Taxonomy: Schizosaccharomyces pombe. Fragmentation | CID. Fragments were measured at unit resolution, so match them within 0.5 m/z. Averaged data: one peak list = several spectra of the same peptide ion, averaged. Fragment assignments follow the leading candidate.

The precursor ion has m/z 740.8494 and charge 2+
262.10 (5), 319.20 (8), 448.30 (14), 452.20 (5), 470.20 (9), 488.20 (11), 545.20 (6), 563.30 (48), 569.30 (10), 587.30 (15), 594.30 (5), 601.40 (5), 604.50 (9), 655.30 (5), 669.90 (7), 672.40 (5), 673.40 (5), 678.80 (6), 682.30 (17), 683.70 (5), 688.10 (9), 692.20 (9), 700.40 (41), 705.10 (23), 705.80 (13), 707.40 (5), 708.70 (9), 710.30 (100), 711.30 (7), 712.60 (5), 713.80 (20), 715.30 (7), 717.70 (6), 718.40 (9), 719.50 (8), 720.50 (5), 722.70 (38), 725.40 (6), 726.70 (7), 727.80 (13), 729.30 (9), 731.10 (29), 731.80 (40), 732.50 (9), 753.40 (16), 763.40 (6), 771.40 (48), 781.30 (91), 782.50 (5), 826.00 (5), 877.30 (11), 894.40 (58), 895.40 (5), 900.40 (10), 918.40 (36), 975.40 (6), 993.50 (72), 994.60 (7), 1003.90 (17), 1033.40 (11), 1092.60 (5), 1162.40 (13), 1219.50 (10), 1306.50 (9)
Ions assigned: 262.10 y2, 319.20 y3, 448.30 y4, 563.30 y5, 710.30 y6, 781.30 y7, 894.40 y8, 993.50 y9, 1092.60 y10, 488.20 b5, 587.30 b6, 700.40 b7, 771.40 b8, 918.40 b9, 1033.40 b10, 1162.40 b11, 1219.50 b12, 1306.50 b13, 545.20 y5-H2O, 692.20 y6-H2O, 763.40 y7-H2O, 975.40 y9-H2O, 470.20 b5-H2O, 569.30 b6-H2O, 682.30 b7-H2O, 753.40 b8-H2O, 900.40 b9-H2O, 672.40 a7, 731.80 precursor-H2O^2+, 711.30 y6 M+1, 895.40 y8 M+1, 994.60 y9 M+1
Proposed peptides: {"GDESVVLAFDEGSR": "99%"}
Modified residues: none
Share of listed intensity explained: 70%
Protein match: BTB/POZ domain-containing protein 2 (btb2, O74778)
Position in protein: 247-260
Protein's organism: Schizosaccharomyces pombe